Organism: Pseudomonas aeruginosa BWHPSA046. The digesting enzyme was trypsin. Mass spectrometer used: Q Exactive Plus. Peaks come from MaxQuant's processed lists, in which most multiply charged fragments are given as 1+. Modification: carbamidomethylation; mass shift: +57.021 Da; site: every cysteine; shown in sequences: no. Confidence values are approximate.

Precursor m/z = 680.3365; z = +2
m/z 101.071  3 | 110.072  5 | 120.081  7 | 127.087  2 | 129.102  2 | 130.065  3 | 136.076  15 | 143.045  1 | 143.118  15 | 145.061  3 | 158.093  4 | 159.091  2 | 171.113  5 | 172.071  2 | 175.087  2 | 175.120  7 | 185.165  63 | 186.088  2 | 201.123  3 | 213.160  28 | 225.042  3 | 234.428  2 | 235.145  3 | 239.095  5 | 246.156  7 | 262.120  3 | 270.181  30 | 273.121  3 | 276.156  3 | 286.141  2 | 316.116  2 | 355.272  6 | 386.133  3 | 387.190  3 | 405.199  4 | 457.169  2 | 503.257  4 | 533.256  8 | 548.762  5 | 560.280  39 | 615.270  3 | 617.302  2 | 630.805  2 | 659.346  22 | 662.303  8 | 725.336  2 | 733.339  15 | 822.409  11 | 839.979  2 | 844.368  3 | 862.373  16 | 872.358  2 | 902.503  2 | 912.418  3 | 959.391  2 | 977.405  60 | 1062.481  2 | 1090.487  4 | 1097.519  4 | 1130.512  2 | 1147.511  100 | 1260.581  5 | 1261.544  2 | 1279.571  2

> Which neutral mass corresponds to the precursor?
(m/z − 1.00728) × 2 = 1358.658 Da.

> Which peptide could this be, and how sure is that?
VLGIDEAEQEEK
Estimated confidence: firm, 99%

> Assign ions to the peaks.
immonium Q 101.07 | y1-H2O+ 129.10 | int. LG-CO 143.12 | int. LG 171.11 | a2+ 185.17 | b2+ 213.16 | b3+ 270.18 | y2+ 276.16 | int. GID 286.14 | int. DEA 316.12 | y3-H2O+ 387.19 | y3+ 405.20 | y4+ 533.26 | y11++ 630.81 | y5+ 662.30 | y6+ 733.34 | y7-H2O+ 844.37 | y7+ 862.37 | y8-H2O+ 959.39 | y8+ 977.41 | y9+ 1090.49 | y10+ 1147.51 | y11+ 1260.58